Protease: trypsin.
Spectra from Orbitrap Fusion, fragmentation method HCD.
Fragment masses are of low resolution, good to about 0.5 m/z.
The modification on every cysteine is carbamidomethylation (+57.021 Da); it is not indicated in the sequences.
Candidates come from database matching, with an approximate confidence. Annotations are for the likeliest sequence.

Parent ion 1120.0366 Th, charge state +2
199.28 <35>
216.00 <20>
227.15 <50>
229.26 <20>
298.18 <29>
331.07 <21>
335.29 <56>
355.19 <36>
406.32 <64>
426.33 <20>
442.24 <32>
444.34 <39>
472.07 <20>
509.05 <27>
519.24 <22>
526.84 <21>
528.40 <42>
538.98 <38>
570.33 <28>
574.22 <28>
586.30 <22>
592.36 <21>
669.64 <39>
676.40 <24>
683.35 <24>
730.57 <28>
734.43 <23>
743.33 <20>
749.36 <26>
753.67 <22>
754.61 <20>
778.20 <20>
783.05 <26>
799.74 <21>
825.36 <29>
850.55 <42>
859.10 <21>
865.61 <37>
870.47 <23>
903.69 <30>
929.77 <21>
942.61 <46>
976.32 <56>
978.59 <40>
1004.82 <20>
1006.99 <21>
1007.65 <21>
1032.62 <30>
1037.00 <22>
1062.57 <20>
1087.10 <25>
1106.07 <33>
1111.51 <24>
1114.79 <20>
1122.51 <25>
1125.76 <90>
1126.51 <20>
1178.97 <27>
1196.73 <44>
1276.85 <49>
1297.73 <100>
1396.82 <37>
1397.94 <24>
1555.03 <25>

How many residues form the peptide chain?
22 amino acid residues.

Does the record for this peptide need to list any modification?
No modifications to list.

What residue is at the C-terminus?
Arginine (R)

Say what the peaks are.
y2+ (335.29), y3+ (406.32), y6+ (749.36), y7+ (850.55), y8+ (978.59), y9+ (1125.76), y10+ (1196.73), y11+ (1297.73), y12+ (1396.82), y13++ (734.43), y14++ (778.20), y20++ (1006.99), b11+ (942.61), b13+ (1114.79), a2+ (199.28), y12+ isotope (1397.94)

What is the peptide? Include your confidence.
LIAGDSGASAVTAFQTDDLACR
Confidence: very high

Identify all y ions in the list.
y2, y3, y6, y7, y8, y9, y10, y11, y12, y13, y14 and y20.

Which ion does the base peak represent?
The ion at m/z 1297.73 is y11+, corresponding to the last 11 residues (TAFQTDDLACR), charge 1+.